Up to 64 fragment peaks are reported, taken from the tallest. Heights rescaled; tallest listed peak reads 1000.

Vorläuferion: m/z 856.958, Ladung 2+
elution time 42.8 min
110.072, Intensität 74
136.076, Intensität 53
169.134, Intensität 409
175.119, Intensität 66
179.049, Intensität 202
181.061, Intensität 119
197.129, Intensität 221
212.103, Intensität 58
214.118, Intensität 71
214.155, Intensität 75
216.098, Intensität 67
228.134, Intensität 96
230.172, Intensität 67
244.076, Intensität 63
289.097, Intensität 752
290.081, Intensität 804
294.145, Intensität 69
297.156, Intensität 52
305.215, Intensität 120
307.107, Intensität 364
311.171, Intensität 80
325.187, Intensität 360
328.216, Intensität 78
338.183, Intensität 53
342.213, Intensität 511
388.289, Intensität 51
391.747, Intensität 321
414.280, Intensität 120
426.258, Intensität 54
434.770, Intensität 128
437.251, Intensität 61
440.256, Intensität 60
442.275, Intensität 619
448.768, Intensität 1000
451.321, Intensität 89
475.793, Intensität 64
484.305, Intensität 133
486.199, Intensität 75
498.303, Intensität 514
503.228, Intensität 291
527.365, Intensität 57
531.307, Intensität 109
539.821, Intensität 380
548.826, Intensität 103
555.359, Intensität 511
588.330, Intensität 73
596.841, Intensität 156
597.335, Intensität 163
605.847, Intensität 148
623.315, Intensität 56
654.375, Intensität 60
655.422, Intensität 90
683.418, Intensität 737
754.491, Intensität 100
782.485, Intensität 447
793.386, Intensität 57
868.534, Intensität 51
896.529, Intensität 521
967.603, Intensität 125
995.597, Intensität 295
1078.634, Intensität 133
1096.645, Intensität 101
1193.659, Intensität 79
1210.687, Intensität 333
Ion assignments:
  179.049 y1 +C[+57.0215]
  307.107 y2 +Q
  503.228 y4 +PV
  442.275 b1 +[+304.2071]-H
  555.359 b2 +L
  683.418 b3 +Q
  782.485 b4 +V
  896.529 b5 +N
  995.597 b6 +V
  498.303 b6++
  1096.645 b7 +T
  548.826 b7++
  1210.687 b8 +N
  605.847 b8++
  654.375 b9++ +P
  289.097 y2-H2O
  290.081 y2-NH3
  486.199 y4-NH3
  1078.634 b7-H2O
  539.821 b7-H2O++
  1193.659 b8-NH3
  596.841 b8-H2O++
  597.335 b8-NH3++
  414.280 a1
  527.365 a2
  655.422 a3
  754.491 a4
  868.534 a5
  967.603 a6
  169.134 int PV-CO
  197.129 int PV
  212.103 int NP
  214.118 int VN
  216.098 int TN
  228.134 int QV
  311.171 int NPV
  325.187 int PVQ
  110.072 immonium H
  305.215 cleaved tag
Peptide matches:
* [+304.2071]-HLQVNVTNPVQC[+57.0215] (0.99)
Chemical formula: C67[13C]7H122N20[15N]2O22S
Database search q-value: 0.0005
Species: Homo sapiens
Precursor neutral mass: 1711.901 Da
Stretches of unproven order: none

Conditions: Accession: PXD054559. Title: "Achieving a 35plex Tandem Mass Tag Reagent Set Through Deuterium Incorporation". The sample was obtained from Homo sapiens. Sample conditions: material: cells. Digestion of the proteins employed trypsin. Peptide fragmentation: HCD.